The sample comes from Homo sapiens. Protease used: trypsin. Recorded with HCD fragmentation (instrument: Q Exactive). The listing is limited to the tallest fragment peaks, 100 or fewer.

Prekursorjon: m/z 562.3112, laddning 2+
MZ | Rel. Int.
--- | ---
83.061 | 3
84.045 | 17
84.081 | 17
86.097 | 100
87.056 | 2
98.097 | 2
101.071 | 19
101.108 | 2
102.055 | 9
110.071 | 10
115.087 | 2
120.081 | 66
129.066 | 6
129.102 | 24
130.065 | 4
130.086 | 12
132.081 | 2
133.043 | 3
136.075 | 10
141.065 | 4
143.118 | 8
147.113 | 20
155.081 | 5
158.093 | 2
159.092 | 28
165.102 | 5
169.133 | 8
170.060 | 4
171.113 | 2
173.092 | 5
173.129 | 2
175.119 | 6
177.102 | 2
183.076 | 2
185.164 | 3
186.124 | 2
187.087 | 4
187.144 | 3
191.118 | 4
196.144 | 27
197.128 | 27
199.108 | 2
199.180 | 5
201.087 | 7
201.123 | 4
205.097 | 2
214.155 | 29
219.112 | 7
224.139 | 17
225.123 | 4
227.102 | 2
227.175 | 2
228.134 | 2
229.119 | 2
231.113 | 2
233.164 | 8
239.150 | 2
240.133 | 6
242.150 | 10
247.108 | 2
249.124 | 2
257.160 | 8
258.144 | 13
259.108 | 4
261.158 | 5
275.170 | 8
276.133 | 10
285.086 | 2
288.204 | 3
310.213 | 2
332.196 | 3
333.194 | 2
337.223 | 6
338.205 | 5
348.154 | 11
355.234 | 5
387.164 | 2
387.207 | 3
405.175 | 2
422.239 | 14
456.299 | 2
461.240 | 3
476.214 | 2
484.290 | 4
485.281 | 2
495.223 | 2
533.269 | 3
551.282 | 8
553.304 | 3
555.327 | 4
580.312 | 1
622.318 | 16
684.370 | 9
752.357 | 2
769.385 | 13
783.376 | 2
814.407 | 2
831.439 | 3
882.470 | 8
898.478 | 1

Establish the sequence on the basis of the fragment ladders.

The 2+ precursor ion, m/z 562.3112, has neutral mass 1122.608 Da.

y ladder from the C-terminus, baseline water + proton = 19.018:
y1 147.113: +128.095 = K
y2 275.170: +128.057 = Q
y3 422.239: +147.069 = F
y4 551.282: +129.043 = E
y5 622.318: +71.036 = A
y6 769.385: +147.067 = F
y7 882.470: +113.085 = L/I
MH+ exceeds the last y ion by 241.15, corresponding to a gap (could be L/I + Q, in either order)

In the b series, reading runs from the N-terminus and begins at a proton (1.007):
b2 242.150: +241.143 = a gap (could be L/I + Q, in either order)
b3 355.234: +113.084 = L/I

Result: [241.143]LFAEFQK, incomplete where a mass is shown. Each L may be isoleucine.

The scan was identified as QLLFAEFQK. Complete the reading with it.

The gap of 241.143 is QL, calculated 241.143.
Whole peptide: calculated 1122.607 Da, measured 1122.608.

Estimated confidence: 0.99
Ion assignments:
ion	m/z
y(1)	147.113
y(2)	275.170
y(3)	422.239
y(4)	551.282
y(5)	622.318
y(6)	769.385
y(7)	882.470
b(2)	242.150
b(3)	355.234
y(1)-H2O	129.102
y(1)-NH3	130.086
y(2)-H2O	257.160
y(2)-NH3	258.144
y(4)-H2O	533.269
y(6)-NH3	752.357
b(2)-H2O	224.139
b(2)-NH3	225.123
b(3)-H2O	337.223
b(3)-NH3	338.205
b(4)-H2O	484.290
b(5)-H2O	555.327
b(6)-H2O	684.370
b(7)-H2O	831.439
a(1)	101.071
a(2)	214.155
precursor-H2O++	553.304
internal-AE-CO	173.092
internal-AE-H2O	183.076
internal-FA-CO	191.118
internal-LL-CO	199.180
internal-AE	201.087
internal-FA	219.112
internal-LL	227.175
internal-LF-CO	233.164
internal-LF	261.158
internal-FQ	276.133
internal-LFA	332.196
internal-FAE	348.154
internal-EFQ-H2O	387.164
internal-EFQ	405.175
internal-LFAE	461.240
internal-AEFQ	476.214
internal-FAEF	495.223
imm E-H2O	84.045
imm K-NH3	84.081
imm L/I	86.097
imm K	101.108
imm E	102.055
imm F	120.081